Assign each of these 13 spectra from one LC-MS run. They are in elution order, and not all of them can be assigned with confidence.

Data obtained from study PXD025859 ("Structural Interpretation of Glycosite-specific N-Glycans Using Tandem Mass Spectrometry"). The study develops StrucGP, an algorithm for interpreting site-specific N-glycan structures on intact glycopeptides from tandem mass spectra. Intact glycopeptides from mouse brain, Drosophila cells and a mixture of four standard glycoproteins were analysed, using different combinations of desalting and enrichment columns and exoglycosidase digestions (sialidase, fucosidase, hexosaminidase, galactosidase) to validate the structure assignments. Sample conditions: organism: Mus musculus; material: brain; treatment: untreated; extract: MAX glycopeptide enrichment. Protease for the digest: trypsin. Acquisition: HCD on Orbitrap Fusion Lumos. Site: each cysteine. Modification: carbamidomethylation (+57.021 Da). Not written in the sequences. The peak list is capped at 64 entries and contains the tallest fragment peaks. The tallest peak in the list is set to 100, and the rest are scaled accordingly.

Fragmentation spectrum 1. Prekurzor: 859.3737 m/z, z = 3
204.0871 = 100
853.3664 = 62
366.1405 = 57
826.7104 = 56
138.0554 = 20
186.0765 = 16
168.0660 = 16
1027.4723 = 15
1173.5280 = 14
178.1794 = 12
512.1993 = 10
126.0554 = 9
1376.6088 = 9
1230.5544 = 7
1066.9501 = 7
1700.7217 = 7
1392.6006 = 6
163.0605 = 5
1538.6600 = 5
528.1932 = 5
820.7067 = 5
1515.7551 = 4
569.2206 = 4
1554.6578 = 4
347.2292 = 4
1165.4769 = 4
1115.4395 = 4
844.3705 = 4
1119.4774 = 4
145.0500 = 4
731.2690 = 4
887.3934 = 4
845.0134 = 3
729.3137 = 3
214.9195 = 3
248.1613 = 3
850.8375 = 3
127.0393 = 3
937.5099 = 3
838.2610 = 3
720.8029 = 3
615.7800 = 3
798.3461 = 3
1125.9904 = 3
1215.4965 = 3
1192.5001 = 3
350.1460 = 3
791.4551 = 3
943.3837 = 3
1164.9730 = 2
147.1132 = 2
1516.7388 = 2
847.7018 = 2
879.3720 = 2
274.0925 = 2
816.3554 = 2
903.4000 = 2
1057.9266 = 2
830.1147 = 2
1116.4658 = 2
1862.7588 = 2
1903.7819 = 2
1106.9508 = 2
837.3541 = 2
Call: ETNVSKEDTDQEEKAS[+79.9663]NEDVTK
ID confidence: fairly confident
Next best: none found
Modifications: phosphorylation on S16
Molecular formula: C99H163N28O50P
Matched intensity: 31%
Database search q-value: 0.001
Order not shown by the fragments: T2-V4, S5-D8, T9-D10, Q11-K14, A15-E18
What each peak is: 147.1132 (y1) | 248.1613 (y2) | 347.2292 (y3) | 943.3837 (y8) | 729.3137 (y12++) | 837.3541 (y14++) | 1066.9501 (y18++) | 816.3554 (y21+++) | 903.4000 (b8) | 1119.4774 (b10) | 1057.9266 (b18++) | 1115.4395 (b19++) | 1164.9730 (b20++) | 1215.4965 (b21++) | 720.8029 (y12-NH3++) | 844.3705 (b15-NH3++) | 887.3934 (b16-H3PO4++) | 826.7104 (precursor-H3PO4+++) | 853.3664 (precursor-H2O+++) | 1165.4769 (b20++ iso1)

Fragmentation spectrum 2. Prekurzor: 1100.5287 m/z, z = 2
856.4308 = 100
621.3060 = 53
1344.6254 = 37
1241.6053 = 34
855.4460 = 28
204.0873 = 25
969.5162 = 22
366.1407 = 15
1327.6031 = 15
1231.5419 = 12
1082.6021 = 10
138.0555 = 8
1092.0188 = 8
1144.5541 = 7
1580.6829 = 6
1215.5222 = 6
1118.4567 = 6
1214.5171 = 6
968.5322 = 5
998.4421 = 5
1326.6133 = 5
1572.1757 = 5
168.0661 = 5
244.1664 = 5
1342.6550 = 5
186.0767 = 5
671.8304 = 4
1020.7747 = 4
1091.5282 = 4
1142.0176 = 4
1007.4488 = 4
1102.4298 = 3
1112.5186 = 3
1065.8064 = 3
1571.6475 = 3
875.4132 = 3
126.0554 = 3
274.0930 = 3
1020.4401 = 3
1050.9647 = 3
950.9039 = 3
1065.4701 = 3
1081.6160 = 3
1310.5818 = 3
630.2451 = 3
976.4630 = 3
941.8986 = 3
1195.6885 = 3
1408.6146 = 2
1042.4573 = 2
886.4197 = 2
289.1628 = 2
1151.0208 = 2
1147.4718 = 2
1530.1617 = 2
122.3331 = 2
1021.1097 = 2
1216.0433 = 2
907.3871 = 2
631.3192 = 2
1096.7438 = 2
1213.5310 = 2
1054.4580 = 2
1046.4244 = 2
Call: NTNDANSCQIIIPQNQ[+0.9840]VNR
ID confidence: doubtful
Next best: NTNDANSCQIIIPQN[+0.9840]QVNR (doubtful); NTNDANSCQIIIPQNQVNR[+0.9840] (doubtful)
The fragments leave the site open.
What each peak is for the leading candidate: 289.1628 (y2) | 631.3192 (y5) | 856.4308 (y7) | 969.5162 (y8) | 1082.6021 (y9) | 1195.6885 (y10) | 630.2451 (b6) | 1118.4567 (b10) | 1231.5419 (b11) | 1344.6254 (b12) | 1213.5310 (b11-H2O) | 1214.5171 (b11-NH3) | 1326.6133 (b12-H2O) | 1327.6031 (b12-NH3) | 1091.5282 (precursor-H2O++) | 1092.0188 (precursor-NH3++) | 1215.5222 (b11-NH3 iso1)

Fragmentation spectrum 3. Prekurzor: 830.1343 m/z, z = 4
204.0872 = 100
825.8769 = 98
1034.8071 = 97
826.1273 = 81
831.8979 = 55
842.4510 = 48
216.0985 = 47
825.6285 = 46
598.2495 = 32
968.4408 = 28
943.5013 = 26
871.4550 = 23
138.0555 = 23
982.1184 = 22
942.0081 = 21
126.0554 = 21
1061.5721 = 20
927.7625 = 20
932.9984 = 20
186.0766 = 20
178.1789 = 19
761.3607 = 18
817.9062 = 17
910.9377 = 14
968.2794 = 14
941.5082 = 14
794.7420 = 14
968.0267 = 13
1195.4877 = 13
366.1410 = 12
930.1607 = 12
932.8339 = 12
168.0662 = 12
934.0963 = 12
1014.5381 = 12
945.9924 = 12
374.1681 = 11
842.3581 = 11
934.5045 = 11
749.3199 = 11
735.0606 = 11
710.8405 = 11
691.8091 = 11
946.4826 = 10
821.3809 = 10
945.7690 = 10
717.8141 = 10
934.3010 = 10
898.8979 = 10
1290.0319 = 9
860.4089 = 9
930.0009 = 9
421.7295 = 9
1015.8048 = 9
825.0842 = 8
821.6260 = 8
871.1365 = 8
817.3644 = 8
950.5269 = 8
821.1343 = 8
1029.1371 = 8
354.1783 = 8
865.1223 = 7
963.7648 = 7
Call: SQGTYSDTKEN[+0.9840]GIN[+0.9840]GELTSADRETAEEVSAR
ID confidence: tentative
Next best: none found
What each peak is: 710.8405 (y13++) | 761.3607 (y14++) | 817.9062 (y15++) | 910.9377 (y17++) | 860.4089 (y24+++) | 927.7625 (y26+++) | 982.1184 (y27+++) | 1015.8048 (y28+++) | 1034.8071 (y29+++) | 216.0985 (b2) | 374.1681 (b4) | 968.4408 (b9) | 691.8091 (b13++) | 749.3199 (b14++) | 842.3581 (b16++) | 898.8979 (b17++) | 1195.4877 (b11-NH3) | 825.6285 (precursor-H2O++++) | 825.8769 (precursor-NH3++++) | 826.1273 (precursor-NH3++++ iso1)

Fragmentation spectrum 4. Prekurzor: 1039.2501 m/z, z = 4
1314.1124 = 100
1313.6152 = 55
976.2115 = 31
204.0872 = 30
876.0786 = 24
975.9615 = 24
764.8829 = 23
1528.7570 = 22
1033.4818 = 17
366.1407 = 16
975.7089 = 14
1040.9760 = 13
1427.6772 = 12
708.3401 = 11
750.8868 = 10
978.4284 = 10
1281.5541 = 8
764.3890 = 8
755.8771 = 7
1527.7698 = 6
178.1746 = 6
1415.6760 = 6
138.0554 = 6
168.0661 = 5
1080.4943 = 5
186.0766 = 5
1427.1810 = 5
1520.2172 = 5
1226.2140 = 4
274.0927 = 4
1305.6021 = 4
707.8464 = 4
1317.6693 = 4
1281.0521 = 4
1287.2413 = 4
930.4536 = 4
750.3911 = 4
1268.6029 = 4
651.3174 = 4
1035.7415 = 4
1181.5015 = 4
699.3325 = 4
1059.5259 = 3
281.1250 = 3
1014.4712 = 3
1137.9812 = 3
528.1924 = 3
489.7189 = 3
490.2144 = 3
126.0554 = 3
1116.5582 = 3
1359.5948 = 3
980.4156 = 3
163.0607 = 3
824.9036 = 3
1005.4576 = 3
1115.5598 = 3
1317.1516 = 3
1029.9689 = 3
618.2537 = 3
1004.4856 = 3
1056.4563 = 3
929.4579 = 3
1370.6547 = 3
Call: VKEENSEISVN[+0.9840]AGGIPEQIQSLSVHDSQAQPNANEDYR
ID confidence: tentative
Next best: VKEENSEISVNAGGIPEQIQ[+0.9840]SLSVHDSQAQPNANEDYR (doubtful)
The fragments leave the site open.
What each peak is for the leading candidate: 978.4284 (y8) | 489.7189 (y8++) | 1305.6021 (y11) | 1313.6152 (y23++) | 876.0786 (y23+++) | 1427.1810 (y26++) | 1520.2172 (y28++) | 929.4579 (b8) | 1115.5598 (b10) | 651.3174 (b12++) | 1415.6760 (b14) | 708.3401 (b14++) | 1528.7570 (b15) | 764.8829 (b15++) | 1059.5259 (b30+++) | 699.3325 (b14-H2O++) | 755.8771 (b15-H2O++) | 1116.5582 (b10 iso1) | 1314.1124 (y23++ iso1) | 1427.6772 (y26++ iso1)

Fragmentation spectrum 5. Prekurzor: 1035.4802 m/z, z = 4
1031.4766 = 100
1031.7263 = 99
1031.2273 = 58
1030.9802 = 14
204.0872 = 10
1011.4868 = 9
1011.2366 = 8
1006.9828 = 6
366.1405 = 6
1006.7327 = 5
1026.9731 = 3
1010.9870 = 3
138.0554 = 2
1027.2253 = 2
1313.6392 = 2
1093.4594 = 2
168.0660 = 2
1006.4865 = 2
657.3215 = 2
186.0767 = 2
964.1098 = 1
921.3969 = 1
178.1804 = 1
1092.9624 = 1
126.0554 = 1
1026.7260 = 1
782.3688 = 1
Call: QS[+79.9663]PDHPTLGASVLHITENGPTEVDYSPSDIQDSSLSHK
ID confidence: doubtful
Next best: QSPDHPTLGASVLHITENGPT[+79.9663]EVDYSPSDIQDSSLSHK (doubtful); QSPDHPTLGASVLHITENGPTEVDYS[+79.9663]PSDIQDSSLSHK (doubtful); QSPDHPTLGAS[+79.9663]VLHITENGPTEVDYSPSDIQDSSLSHK (doubtful)
The fragments leave the site open.
What each peak is for the leading candidate: 1313.6392 (y12) | 657.3215 (y12++) | 782.3688 (y14++) | 1010.9870 (precursor-H3PO4++++) | 1030.9802 (precursor-H2O++++) | 1031.2273 (precursor-NH3++++) | 1011.2366 (precursor-H3PO4++++ iso1) | 1011.4868 (precursor-H3PO4++++ iso2) | 1031.4766 (precursor-NH3++++ iso1) | 1031.7263 (precursor-NH3++++ iso2)

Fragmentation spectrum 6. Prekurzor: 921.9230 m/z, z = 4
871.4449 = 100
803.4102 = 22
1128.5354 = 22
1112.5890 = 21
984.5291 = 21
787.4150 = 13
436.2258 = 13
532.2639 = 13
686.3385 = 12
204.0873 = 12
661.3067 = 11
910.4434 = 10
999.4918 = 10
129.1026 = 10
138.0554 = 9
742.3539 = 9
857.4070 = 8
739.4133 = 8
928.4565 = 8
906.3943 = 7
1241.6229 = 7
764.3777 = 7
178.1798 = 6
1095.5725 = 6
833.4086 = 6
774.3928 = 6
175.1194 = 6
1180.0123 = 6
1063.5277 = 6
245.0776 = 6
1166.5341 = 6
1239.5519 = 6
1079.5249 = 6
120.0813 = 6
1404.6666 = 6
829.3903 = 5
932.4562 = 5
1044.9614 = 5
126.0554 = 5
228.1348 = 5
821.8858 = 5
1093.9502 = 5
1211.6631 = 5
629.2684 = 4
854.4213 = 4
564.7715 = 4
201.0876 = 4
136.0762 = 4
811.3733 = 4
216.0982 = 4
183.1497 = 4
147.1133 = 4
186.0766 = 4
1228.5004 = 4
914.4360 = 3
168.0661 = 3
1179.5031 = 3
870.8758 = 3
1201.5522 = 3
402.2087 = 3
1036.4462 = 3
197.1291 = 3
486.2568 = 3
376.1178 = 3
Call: KLEDAEKEEEQS[+79.9663]MLAMEDEGTVQLPLEGHYR
ID confidence: fairly confident
Next best: none found
Modifications: phosphorylation on S12
Molecular formula: C152H243N40O60PS2
Matched intensity: 51%
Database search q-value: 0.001
Order not shown by the fragments: K1-D4, A5-E6, K7-E10, Q11-L14, M16-E17, E19-T21, G28-Y30
What each peak is: 175.1194 (y1) | 532.2639 (y4) | 661.3067 (y5) | 774.3928 (y6) | 871.4449 (y7) | 436.2258 (y7++) | 984.5291 (y8) | 1112.5890 (y9) | 1211.6631 (y10) | 486.2568 (b4) | 686.3385 (b6) | 1201.5522 (b10) | 870.8758 (b14++) | 906.3943 (b15++) | 1036.4462 (b17++) | 1093.9502 (b18++) | 854.4213 (y7-NH3) | 821.8858 (b14-H3PO4++) | 857.4070 (b15-H3PO4++) | 1044.9614 (b18-H3PO4++) | 1228.5004 (b21-H2O++) | 201.0876 (internal AE) | 228.1348 (internal VQ) | 245.0776 (internal ED) | 376.1178 (internal MED) | 136.0762 (immonium Y)

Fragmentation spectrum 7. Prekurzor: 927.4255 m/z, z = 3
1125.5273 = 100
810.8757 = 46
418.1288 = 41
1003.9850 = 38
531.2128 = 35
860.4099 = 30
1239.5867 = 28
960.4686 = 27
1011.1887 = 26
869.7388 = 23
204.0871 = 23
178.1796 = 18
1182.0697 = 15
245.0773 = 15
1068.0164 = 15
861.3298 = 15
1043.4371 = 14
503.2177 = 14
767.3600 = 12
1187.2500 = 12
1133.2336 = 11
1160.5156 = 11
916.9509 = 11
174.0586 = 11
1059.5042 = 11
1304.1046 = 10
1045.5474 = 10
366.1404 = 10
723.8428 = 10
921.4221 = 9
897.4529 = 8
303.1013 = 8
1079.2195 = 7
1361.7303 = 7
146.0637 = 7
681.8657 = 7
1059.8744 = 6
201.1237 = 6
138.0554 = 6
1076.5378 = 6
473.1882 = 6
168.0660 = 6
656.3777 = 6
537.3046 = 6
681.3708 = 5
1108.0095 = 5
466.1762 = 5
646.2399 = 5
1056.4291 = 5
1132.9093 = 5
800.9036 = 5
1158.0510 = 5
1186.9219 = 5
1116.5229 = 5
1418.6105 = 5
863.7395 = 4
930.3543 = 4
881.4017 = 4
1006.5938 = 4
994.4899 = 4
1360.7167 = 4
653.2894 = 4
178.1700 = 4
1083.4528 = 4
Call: CAYAPSGNYVACGGLDNICSIYNLK
ID confidence: tentative
Next best: none found
What each peak is: 537.3046 (y4) | 897.4529 (y7) | 1239.5867 (y10) | 1158.0510 (y21++) | 466.1762 (b4) | 1083.4528 (b10) | 921.4221 (precursor-H2O+++)

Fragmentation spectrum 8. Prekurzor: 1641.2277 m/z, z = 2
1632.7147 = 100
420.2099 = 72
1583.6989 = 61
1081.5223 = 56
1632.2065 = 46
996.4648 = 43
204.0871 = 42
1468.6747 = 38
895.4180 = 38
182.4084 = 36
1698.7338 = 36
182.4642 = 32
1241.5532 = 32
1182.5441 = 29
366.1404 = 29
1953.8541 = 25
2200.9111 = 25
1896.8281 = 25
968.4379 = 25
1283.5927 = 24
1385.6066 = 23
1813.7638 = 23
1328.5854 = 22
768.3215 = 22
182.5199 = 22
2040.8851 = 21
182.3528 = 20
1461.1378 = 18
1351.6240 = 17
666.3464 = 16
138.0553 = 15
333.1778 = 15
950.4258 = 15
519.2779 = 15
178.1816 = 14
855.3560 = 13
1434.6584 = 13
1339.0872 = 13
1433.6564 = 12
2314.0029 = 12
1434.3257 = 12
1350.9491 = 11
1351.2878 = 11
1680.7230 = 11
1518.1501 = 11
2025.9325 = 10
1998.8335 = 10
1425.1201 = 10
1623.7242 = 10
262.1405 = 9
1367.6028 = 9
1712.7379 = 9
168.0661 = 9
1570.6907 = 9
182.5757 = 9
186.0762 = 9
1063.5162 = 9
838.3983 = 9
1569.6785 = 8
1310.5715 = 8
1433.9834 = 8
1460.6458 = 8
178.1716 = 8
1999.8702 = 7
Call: VFDAGDYSLLCSGPSEN[+0.9840]GQTWTGGDFVSADK
ID confidence: confident
Next best: none found
Modifications: deamidation on N17
Molecular formula: C142H205N35O53S
Matched intensity: 74%
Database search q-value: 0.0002
Order not shown by the fragments: V1-F2, G5-D6, P14-S15, G18-Q19, G24-D25, D30-K31
What each peak is: 262.1405 (y2) | 333.1778 (y3) | 420.2099 (y4) | 519.2779 (y5) | 666.3464 (y6) | 838.3983 (y8) | 895.4180 (y9) | 996.4648 (y10) | 1182.5441 (y11) | 1283.5927 (y12) | 1468.6747 (y14) | 1583.6989 (y15) | 1712.7379 (y16) | 1896.8281 (y18) | 1953.8541 (y19) | 2040.8851 (y20) | 2200.9111 (y21) | 2314.0029 (y22) | 1339.0872 (y25++) | 1425.1201 (y27++) | 1460.6458 (y28++) | 1518.1501 (y29++) | 768.3215 (b7) | 855.3560 (b8) | 968.4379 (b9) | 1081.5223 (b10) | 1241.5532 (b11) | 1328.5854 (b12) | 1385.6066 (b13) | 1569.6785 (b15) | 1698.7338 (b16) | 1813.7638 (b17) | 1998.8335 (b19) | 950.4258 (b9-H2O) | 1063.5162 (b10-H2O) | 1310.5715 (b12-H2O) | 1367.6028 (b13-H2O) | 1680.7230 (b16-H2O) | 1632.2065 (precursor-H2O++) | 1632.7147 (precursor-NH3++) | 1461.1378 (y28++ iso1) | 1570.6907 (b15 iso1)

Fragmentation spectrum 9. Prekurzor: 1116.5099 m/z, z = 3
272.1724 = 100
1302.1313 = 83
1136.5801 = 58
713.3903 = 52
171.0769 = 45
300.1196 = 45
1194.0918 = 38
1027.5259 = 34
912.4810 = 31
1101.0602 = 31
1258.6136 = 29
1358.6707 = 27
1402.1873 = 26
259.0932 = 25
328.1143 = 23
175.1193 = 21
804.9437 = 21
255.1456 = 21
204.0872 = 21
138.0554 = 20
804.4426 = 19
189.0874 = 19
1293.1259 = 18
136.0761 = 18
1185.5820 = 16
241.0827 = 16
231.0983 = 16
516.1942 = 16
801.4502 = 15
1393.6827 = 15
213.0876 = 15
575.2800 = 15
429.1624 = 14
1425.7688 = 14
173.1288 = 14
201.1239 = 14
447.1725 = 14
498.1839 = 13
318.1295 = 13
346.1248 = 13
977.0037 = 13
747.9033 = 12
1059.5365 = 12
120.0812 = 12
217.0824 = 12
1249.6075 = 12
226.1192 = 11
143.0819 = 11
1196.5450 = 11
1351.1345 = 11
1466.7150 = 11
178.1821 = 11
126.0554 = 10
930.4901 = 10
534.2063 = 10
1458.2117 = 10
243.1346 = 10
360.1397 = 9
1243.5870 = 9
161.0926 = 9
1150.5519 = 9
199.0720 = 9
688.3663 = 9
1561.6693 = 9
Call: STEESLSEDAFTESELS[+79.9663]PIREELLSSEPR
ID confidence: confident
Next best: none found
Modifications: phosphorylation on S17
Molecular formula: C137H220N35O60P
Matched intensity: 84%
Order not shown by the fragments: S1-T2, S7-D9, A10-S17, P18-R20, S25-E27
What each peak is: 175.1193 (y1) | 272.1724 (y2) | 575.2800 (y5) | 688.3663 (y6) | 801.4502 (y7) | 930.4901 (y8) | 1059.5365 (y9) | 1425.7688 (y12) | 713.3903 (y12++) | 1185.5820 (y20++) | 1351.1345 (y23++) | 189.0874 (b2) | 318.1295 (b3) | 447.1725 (b4) | 534.2063 (b5) | 255.1456 (y2-NH3) | 912.4810 (y8-H2O) | 747.9033 (y13-H3PO4++) | 804.4426 (y14-H3PO4++) | 977.0037 (y17-H3PO4++) | 1027.5259 (y18-H3PO4++) | 1101.0602 (y19-H3PO4++) | 1136.5801 (y20-H3PO4++) | 1194.0918 (y21-H3PO4++) | 1258.6136 (y22-H3PO4++) | 1302.1313 (y23-H3PO4++) | 1358.6707 (y24-H3PO4++) | 1402.1873 (y25-H3PO4++) | 1466.7150 (y26-H3PO4++) | 171.0769 (b2-H2O) | 300.1196 (b3-H2O) | 429.1624 (b4-H2O) | 516.1942 (b5-H2O) | 161.0926 (a2) | 173.1288 (internal SL-CO) | 199.0720 (internal ES-H2O) | 201.1239 (internal SL) | 213.0876 (internal TE-H2O) | 217.0824 (internal ES) | 231.0983 (internal TE) | 241.0827 (internal EE-H2O) | 243.1346 (internal EL) | 259.0932 (internal EE) | 328.1143 (internal EES-H2O) | 346.1248 (internal EES) | 360.1397 (internal TEE) | 120.0812 (immonium F) | 804.9437 (y14-H3PO4++ iso1)

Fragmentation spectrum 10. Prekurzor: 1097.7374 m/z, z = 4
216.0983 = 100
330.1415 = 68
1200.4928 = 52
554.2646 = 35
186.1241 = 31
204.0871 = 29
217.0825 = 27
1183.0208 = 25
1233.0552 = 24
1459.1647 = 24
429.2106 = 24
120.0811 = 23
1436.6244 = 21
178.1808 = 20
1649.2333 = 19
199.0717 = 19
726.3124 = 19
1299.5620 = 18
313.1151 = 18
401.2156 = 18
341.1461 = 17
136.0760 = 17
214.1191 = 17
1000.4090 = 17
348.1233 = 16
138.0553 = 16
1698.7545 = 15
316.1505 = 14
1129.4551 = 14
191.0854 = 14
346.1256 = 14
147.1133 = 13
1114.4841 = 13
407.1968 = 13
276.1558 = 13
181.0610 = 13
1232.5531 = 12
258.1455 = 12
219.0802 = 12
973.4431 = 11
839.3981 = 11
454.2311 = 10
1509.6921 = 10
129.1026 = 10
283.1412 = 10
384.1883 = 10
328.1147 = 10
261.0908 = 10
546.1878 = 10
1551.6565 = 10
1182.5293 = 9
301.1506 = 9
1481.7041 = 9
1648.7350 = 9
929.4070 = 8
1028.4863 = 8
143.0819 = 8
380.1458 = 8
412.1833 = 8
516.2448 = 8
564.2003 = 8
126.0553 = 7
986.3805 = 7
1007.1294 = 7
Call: none found

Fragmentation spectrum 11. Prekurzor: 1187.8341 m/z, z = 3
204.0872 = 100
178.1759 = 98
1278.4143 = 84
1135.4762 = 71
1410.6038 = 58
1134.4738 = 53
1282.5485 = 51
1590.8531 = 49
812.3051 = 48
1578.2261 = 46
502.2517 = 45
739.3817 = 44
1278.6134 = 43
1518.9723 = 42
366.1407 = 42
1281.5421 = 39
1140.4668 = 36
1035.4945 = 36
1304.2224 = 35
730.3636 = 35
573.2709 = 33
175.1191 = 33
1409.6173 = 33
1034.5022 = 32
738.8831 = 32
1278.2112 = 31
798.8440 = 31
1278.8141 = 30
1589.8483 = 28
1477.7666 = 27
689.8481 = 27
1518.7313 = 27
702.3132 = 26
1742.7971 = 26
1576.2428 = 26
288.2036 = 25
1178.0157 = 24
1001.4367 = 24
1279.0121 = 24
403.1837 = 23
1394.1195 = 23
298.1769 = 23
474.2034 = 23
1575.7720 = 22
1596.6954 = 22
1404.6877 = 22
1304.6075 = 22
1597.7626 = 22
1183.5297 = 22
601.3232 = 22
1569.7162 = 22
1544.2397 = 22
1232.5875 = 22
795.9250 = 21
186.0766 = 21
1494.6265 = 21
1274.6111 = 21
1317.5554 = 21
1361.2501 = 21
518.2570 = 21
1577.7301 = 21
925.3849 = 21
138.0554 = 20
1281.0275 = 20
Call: NVEMVEGNQGQMCINMEWGAFGDN[+0.9840]GCLDDIR via the M+1 peak
ID confidence: fairly confident
Next best: none found
Modifications: deamidation on N24
Molecular formula: C145H222N42O53S5
Matched intensity: 22%
Order not shown by the fragments: N1-M4, G7-Q9, G10-M12, C13-E17, G19-A20, G22-L27
What each peak is: 175.1191 (y1) | 288.2036 (y2) | 518.2570 (y4) | 1135.4762 (y10) | 1282.5485 (y11) | 1410.6038 (y13) | 1596.6954 (y14) | 798.8440 (y14++) | 1494.6265 (y26++) | 474.2034 (b4) | 573.2709 (b5) | 702.3132 (b6) | 1001.4367 (b9) | 1317.5554 (b12)

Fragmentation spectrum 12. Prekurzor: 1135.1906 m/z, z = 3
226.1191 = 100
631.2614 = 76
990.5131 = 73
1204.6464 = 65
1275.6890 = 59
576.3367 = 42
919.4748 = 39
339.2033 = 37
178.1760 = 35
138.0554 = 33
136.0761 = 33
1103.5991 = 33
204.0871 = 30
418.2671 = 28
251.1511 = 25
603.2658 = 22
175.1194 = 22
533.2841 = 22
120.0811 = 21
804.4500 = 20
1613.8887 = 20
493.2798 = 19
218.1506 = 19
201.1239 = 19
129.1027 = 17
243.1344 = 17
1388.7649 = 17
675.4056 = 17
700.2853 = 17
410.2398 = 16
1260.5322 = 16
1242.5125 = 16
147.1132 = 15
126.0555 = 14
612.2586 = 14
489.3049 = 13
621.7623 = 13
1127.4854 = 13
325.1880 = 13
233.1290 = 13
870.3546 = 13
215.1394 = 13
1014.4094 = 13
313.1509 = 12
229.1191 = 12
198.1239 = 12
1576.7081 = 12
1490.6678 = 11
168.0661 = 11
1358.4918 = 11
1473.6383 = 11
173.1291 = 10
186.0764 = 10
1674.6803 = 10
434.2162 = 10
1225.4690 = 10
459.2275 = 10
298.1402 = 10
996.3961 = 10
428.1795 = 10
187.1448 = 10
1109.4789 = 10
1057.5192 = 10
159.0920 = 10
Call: HLS[+79.9663]NVS[+79.9663]STGSIDMVDSPQLATLADEVSASLAK
ID confidence: doubtful
Next best: HLS[+79.9663]NVSS[+79.9663]TGSIDMVDSPQLATLADEVSASLAK (doubtful); HLS[+79.9663]NVSSTGS[+79.9663]IDMVDSPQLATLADEVSASLAK (doubtful); HLS[+79.9663]NVSST[+79.9663]GSIDMVDSPQLATLADEVSASLAK (doubtful)
The fragments leave the site open.
What each peak is for the leading candidate: 147.1132 (y1) | 218.1506 (y2) | 418.2671 (y4) | 489.3049 (y5) | 576.3367 (y6) | 675.4056 (y7) | 804.4500 (y8) | 919.4748 (y9) | 990.5131 (y10) | 1103.5991 (y11) | 1204.6464 (y12) | 1275.6890 (y13) | 1388.7649 (y14) | 1613.8887 (y16) | 251.1511 (b2) | 631.2614 (b5) | 129.1027 (y1-H2O) | 201.1239 (y2-NH3) | 434.2162 (b4-H3PO4) | 533.2841 (b5-H3PO4) | 700.2853 (b6-H3PO4) | 1225.4690 (b11-H2O) | 1260.5322 (b12-H3PO4) | 603.2658 (a5) | 187.1448 (internal TL-CO) | 198.1239 (internal PQ-CO) | 215.1394 (internal TL) | 226.1191 (internal PQ) | 229.1191 (internal ID) | 313.1509 (internal SPQ) | 339.2033 (internal PQL) | 410.2398 (internal PQLA) | 428.1795 (internal DSPQ) | 459.2275 (internal IDMV)

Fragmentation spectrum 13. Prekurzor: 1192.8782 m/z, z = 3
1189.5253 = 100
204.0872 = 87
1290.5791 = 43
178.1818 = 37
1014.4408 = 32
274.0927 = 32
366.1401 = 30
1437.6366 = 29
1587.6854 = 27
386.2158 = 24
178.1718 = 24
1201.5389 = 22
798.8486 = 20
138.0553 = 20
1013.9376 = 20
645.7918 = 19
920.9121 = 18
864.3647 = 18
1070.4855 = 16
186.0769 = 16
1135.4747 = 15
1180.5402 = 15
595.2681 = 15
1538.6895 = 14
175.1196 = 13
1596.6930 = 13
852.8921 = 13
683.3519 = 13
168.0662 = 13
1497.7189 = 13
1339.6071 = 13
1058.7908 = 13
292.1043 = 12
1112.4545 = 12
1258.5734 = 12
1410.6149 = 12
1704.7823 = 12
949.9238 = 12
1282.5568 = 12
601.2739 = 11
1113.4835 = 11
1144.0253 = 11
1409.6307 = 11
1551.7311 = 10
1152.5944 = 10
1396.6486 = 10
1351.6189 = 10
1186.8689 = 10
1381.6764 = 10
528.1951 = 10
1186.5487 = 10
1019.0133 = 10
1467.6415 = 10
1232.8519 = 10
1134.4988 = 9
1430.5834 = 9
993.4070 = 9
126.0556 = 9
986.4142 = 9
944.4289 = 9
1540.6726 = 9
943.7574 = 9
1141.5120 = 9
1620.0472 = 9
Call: LTYSQETCENLQEMLGELFTPVET[+79.9663]PEAPNR
ID confidence: fairly confident
Next best: none found
Modifications: phosphorylation on T24
Molecular formula: C150H235N38O57PS2
Matched intensity: 29%
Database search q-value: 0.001
Order not shown by the fragments: L1-E9, N10-Q12, M14-L18, P21-V22, P25-A27, P28-N29
What each peak is: 175.1196 (y1) | 386.2158 (y3) | 683.3519 (y6) | 864.3647 (y7) | 993.4070 (y8) | 1189.5253 (y10) | 595.2681 (y10++) | 1290.5791 (y11) | 645.7918 (y11++) | 1437.6366 (y12) | 1112.4545 (b9) | 1467.6415 (b12) | 1596.6930 (b13) | 1186.8689 (precursor-H2O+++)